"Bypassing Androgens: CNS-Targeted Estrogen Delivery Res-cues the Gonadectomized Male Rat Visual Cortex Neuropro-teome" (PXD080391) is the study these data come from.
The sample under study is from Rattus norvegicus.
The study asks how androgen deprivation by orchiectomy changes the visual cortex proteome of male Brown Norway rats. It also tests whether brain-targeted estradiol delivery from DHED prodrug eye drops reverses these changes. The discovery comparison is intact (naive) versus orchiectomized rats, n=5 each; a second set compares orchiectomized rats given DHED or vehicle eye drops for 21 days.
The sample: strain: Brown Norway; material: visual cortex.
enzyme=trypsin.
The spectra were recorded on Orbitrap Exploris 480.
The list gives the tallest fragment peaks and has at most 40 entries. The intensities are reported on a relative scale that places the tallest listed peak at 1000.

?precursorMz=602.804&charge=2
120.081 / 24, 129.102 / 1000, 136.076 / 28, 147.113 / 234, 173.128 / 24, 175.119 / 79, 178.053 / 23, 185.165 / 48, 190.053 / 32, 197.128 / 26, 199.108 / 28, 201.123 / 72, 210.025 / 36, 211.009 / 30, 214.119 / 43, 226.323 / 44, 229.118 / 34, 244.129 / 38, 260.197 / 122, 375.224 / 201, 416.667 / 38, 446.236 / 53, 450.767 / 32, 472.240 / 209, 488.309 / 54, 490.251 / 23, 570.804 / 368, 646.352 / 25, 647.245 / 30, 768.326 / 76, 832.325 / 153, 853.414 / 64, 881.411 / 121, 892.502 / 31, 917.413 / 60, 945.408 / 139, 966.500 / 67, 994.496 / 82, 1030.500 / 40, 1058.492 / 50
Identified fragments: 147.113 [y1], 260.197 [y2], 450.767 [y8(2+)], 190.053 [b1], 647.245 [b5], 832.325 [b7], 416.667 [b7(2+)], 945.408 [b8], 1058.492 [b9], 129.102 [y1-H2O], 768.326 [b7-CH4SO], 881.411 [b8-CH4SO], 994.496 [b9-CH4SO], 917.413 [a8], 1030.500 [a9], 570.804 [prec-CH4SO(2+)]
Peptide call: [Acetyl]-M[Oxidation]DRGEQGLLK [99%]
Molecular formula: C49H85N15O18S; Monoisotopic mass: 1203.5918 Da; Bond coverage: 6 of 9; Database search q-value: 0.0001; Protein match: Tumor protein D52 (Tpd52, A0ABK0LBP7); Residues: 139-148; Organism: Rattus norvegicus